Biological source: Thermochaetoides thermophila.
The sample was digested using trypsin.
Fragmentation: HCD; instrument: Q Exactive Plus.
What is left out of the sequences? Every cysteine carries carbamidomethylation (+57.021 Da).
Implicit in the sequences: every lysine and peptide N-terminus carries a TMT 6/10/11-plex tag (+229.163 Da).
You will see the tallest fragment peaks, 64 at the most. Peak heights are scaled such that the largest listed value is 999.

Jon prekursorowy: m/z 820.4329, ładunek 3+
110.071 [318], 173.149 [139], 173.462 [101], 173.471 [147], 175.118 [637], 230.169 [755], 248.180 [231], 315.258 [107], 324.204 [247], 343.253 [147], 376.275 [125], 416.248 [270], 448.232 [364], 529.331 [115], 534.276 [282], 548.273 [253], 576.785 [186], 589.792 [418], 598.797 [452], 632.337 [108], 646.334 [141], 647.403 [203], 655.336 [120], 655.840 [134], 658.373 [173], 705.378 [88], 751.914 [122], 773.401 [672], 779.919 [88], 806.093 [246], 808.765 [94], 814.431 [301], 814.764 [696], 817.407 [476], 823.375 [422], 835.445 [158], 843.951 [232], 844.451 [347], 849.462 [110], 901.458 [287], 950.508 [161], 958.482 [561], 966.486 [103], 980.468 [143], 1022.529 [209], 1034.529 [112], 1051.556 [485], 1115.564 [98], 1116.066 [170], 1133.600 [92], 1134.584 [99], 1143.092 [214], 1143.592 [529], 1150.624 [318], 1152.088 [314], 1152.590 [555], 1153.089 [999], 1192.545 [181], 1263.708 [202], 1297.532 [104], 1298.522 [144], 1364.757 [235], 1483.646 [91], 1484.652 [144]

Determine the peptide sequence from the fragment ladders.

With m/z 820.4329 and charge 3+, the precursor has a neutral mass of 2458.277 Da.

y ladder, starting at 19.018 for water plus a proton, read from the C-terminus:
y1 175.118: +156.100 = R
y3 647.403: +472.285 = a gap, perhaps D + K(+229.16)
y5 849.462: +202.059 = a gap, perhaps A + M, or D + S
y6 950.508: +101.046 = T
y7 1051.556: +101.048 = T
y8 1150.624: +99.068 = V
y9 1263.708: +113.084 = L/I
y10 1364.757: +101.049 = T
Whole peptide (MH+) minus the last y ion: 1094.53 = a gap, left open

The b ladder begins at 1.007 (a proton) and is read from the N-terminus:
b1 416.248: +415.241 = W with the terminal +229.16
b2 529.331: +113.083 = L/I
b3 658.373: +129.042 = E
b4 773.401: +115.028 = D
b5 901.458: +128.057 = Q
b6 958.482: +57.024 = G

Between the cleavages of b 958.482 and y 1364.757, by the precursor mass: 137.05 = H

These steps get as far as WLEDQGHTLVTT[202.059][472.285]R, leaving the gaps open. L stands for leucine or isoleucine, which have the same mass.

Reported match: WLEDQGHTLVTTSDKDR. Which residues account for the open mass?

- SD: calculated 202.059, observed 202.059
- K(tmt)D: calculated 472.285, observed 472.285
Peptide mass: 2458.286 Da (calculated).

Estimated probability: 99%
Interpreted peaks:
110.071 imm H
175.118 y1
230.169 intact tag
324.204 y3^2+
416.248 b1
529.331 b2
548.273 b7^2+
589.792 b8-H2O^2+
598.797 b8^2+
646.334 b9-H2O^2+
647.403 y3
655.336 b9^2+
655.840 b9^2+ M+1
658.373 b3
773.401 b4
779.919 y12^2+
814.431 precursor-H2O^3+
814.764 precursor-NH3^3+
835.445 y13-NH3^2+
843.951 y13^2+
844.451 y13^2+ M+1
849.462 y5
901.458 b5
950.508 y6
958.482 b6
1022.529 y16^2+
1034.529 y7-NH3
1051.556 y7
1133.600 y8-NH3
1134.584 b16-NH3^2+
1143.092 b16^2+
1143.592 b16^2+ M+1
1150.624 y8
1263.708 y9
1364.757 y10